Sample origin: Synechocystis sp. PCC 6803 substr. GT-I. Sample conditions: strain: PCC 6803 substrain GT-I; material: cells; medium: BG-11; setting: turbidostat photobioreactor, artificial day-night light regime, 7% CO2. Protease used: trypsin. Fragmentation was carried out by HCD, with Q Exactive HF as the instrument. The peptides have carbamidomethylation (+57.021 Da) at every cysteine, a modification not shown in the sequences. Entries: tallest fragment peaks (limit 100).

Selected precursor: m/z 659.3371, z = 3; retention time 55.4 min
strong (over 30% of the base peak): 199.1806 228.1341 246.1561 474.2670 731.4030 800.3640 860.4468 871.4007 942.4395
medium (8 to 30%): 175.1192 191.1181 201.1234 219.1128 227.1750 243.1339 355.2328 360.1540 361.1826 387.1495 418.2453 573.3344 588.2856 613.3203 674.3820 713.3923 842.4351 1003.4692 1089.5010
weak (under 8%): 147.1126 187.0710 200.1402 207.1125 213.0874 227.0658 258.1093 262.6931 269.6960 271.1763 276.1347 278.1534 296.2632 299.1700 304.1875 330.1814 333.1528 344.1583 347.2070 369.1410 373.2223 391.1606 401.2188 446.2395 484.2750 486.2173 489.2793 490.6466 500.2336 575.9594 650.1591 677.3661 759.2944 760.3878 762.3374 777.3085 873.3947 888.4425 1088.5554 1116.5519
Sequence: IIQEEFQDLEGTVLN[Deamidated]AR [0.99]
Modifications: deamidation on N15
Precursor mass error: -0.2 ppm
Explained intensity: 58%
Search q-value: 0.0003
From protein: Transcription termination/antitermination protein NusA (nusA, P72688)
What each peak is: 246.1561 y2; 731.4030 y7; 474.2670 y4; 860.4468 y8; 199.1806 a2; 361.1826 y3; 1003.4692 b8; 573.3344 y5; 613.3203 b5; 842.4351 y8-H2O; 355.2328 b3; 227.1750 b2; 201.1234 int. TV; 713.3923 y7-H2O; 674.3820 y6; 175.1192 y1; 243.1339 int. LE; 387.1495 int. QEE; 258.1093 int. QE; 760.3878 b6; 276.1347 int. FQ; 1088.5554 y10; 484.2750 b4; 888.4425 b7; 391.1606 int. FQD; 1116.5519 b9; 500.2336 int. IQEE; 369.1410 int. QEE-H2O; 344.1583 y3-NH3; 486.2173 int. QDLE; 187.0710 int. EG